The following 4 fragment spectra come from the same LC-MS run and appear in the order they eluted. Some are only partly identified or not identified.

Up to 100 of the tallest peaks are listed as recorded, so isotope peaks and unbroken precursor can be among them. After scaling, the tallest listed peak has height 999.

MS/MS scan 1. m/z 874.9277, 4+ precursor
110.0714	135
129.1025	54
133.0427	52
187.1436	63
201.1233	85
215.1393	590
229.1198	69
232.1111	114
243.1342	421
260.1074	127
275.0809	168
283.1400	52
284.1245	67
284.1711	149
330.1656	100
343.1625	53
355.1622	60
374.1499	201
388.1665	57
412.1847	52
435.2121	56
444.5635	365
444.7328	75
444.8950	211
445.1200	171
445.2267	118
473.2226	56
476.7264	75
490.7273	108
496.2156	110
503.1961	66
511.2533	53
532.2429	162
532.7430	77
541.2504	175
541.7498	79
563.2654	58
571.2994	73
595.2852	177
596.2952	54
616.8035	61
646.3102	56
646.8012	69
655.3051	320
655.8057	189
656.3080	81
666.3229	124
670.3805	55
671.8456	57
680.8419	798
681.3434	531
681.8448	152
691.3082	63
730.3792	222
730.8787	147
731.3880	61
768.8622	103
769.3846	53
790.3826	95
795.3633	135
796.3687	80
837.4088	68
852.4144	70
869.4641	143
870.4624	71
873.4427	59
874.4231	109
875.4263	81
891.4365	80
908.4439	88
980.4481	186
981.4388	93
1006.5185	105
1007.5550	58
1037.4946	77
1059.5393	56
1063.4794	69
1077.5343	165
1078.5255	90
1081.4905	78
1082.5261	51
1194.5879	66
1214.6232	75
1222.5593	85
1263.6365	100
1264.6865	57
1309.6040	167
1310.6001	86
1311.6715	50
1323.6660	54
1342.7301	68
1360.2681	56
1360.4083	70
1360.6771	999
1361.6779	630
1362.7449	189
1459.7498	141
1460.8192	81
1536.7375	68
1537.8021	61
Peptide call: IEPSSSHVAEGQTLDLNC(cam)VVPGQ(deam)AHAQVTWHK (highly likely, 95%)
Molecular formula: C151H234N44O50S | Protein: Basement membrane-specific heparan sulfate proteoglycan core protein (HSPG2, P98160) | Residues: 2156-2187
Peak labels:
imm H 110.07
y1-H2O 129.10
imm C(cam) 133.04
VT internal 201.12
a2 215.14
LD internal 229.12
C(cam)V-CO internal 232.11
b2 243.13
C(cam)V internal 260.11
NC(cam) internal 275.08
PGQ(deam) internal 284.12
y2 284.17
TLD internal 330.17
DLN internal 343.16
PGQ(deam)A internal 355.16
NC(cam)V internal 374.15
LNC(cam) internal 388.17
PSSSH internal 496.22
DLNC(cam) internal 503.20
y4 571.30
y10-NH3++ 595.29
y5 670.38
y12-H2O++ 671.85
y12++ 680.84
y12++ 13C 681.34
y12++ 13C2 681.84
y13++ 730.38
y13++ 13C 730.88
b8 837.41
y7 869.46
y7 13C 870.46
b9 908.44
y8 1006.52
b10 1037.49
y9-H2O 1059.54
b12 1222.56
y11 1263.64
y12 1360.68
y12 13C 1361.68
y13 1459.75

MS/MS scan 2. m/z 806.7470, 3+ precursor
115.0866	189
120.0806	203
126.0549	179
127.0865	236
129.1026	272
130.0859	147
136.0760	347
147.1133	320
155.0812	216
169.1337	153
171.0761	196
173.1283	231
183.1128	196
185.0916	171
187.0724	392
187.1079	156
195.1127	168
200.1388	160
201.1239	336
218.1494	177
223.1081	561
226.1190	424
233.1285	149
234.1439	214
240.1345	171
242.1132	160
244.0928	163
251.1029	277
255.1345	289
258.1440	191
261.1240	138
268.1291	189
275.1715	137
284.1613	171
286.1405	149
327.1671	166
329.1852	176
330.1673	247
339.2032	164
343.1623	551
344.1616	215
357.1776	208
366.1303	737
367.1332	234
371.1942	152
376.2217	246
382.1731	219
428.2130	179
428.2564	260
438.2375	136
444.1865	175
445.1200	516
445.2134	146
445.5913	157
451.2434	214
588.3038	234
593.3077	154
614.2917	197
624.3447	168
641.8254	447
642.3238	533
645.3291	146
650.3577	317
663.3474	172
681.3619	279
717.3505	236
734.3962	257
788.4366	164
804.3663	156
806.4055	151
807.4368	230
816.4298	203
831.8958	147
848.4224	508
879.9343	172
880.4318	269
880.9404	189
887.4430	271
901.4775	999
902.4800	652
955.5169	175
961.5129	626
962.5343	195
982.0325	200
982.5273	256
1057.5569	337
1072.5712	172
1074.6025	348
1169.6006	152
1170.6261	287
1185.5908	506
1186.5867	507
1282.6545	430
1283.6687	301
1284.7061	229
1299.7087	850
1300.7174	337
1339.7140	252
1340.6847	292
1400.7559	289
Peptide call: GEVGLP(ox)GLSGPVGPP(ox)GNP(ox)GANGLTGAK (about even, 40%); GEVGLPGLSGP(ox)VGPP(ox)GNP(ox)GANGLTGAK (less likely, 30%)
Localization is not certain.
Peak labels for the first candidate:
y1-H2O 129.10
y1-NH3 130.09
y1 147.11
b2 187.07
y2-H2O 200.14
y2-NH3 201.12
y2 218.15
SGP internal 242.11
a3 258.14
b3-H2O 268.13
y3 275.17
GLP(ox) internal 284.16
b3 286.14
GLTG internal 329.19
b4 343.16
P(ox)GLS internal 371.19
y4 376.22
PP(ox)GN internal 382.17
P(ox)GLSG internal 428.21
b5-H2O 438.24
y10++ 451.24
y13++ 593.31
y14++ 641.83
y14++ 13C 642.32
y9 788.44
y10 901.48
y10 13C 902.48
y13 1185.59
y13 13C 1186.59
y14 1282.65
y14 13C 1283.67

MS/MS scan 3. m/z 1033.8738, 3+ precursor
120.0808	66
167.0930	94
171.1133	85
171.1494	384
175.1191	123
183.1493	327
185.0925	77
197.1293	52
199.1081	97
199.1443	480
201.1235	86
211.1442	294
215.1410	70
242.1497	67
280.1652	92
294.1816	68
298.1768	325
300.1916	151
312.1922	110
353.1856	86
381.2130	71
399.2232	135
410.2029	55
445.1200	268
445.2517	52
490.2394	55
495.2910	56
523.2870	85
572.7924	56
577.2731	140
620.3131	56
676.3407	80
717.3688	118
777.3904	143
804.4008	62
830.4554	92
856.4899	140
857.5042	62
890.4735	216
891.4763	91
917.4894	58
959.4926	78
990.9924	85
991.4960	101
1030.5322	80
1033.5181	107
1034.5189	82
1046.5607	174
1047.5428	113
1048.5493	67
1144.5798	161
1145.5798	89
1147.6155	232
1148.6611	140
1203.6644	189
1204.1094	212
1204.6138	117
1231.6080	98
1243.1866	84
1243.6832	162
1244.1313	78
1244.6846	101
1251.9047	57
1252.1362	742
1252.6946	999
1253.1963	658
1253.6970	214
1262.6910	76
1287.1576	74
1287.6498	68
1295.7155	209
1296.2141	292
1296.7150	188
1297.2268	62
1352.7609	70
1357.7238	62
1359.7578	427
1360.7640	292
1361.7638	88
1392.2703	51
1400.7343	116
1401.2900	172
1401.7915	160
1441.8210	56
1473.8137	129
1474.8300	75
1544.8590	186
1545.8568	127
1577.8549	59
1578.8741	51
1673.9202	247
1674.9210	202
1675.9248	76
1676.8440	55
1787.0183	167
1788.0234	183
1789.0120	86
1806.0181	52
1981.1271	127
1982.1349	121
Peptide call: VVTPLSPPTNLH(cam)LEANPDTGVLTVSWER (about even, 55%); VVTPLSPPTNLHLE(cam)ANPDTGVLTVSWER (less likely, 5%); VVTPLSPPTNLHLEANPD(cam)TGVLTVSWER (less likely, 5%)
Localization is not certain.
Peak labels for the first candidate:
a2 171.15
y1 175.12
b2 199.14
VTP-H2O internal 280.17
TPL-H2O internal 294.18
VTP internal 298.18
b3 300.19
TPL internal 312.19
TPLS internal 399.22
PPTN internal 410.20
y3 490.24
PPTNL internal 523.29
y4 577.27
PTNLH(cam) internal 620.31
y5 676.34
PPTNLH(cam) internal 717.37
y6 777.39
y7 890.47
y7 13C 891.48
y17++ 990.99
y17++ 13C 991.50
y9 1046.56
y18++ 1047.54
y10 1147.62
y22++ 1252.14
b12-H2O 1295.72
b12-H2O 13C 1296.72
y25++ 1400.73

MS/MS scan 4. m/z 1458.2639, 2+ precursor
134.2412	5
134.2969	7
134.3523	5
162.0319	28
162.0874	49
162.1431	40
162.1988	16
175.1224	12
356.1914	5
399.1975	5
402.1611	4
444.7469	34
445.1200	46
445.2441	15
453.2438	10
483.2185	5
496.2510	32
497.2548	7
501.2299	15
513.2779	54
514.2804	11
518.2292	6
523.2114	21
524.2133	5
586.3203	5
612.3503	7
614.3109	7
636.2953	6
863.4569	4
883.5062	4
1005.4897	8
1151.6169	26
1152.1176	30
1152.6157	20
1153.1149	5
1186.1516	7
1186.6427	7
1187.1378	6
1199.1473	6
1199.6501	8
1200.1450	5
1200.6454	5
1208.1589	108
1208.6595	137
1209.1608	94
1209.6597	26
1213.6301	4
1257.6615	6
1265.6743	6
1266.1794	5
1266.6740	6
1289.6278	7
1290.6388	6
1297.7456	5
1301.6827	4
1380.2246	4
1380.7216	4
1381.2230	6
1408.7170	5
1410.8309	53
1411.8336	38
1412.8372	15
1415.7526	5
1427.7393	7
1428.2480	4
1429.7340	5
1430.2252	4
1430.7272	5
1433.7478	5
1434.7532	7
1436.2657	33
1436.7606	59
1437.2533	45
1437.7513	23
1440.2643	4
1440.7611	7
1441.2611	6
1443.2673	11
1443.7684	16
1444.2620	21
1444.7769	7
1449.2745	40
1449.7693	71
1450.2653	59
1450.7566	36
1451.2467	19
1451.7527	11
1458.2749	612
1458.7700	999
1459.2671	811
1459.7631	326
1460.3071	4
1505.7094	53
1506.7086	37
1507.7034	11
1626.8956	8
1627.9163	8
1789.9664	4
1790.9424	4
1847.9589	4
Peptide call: not identified

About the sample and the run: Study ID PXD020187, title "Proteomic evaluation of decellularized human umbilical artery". The sample analysed here came from Homo sapiens. Recorded for this sample: material: umbilical artery; treatment: native (not decellularized). Protein digestion was performed with trypsin. Which instrument and fragmentation? LTQ and HCD.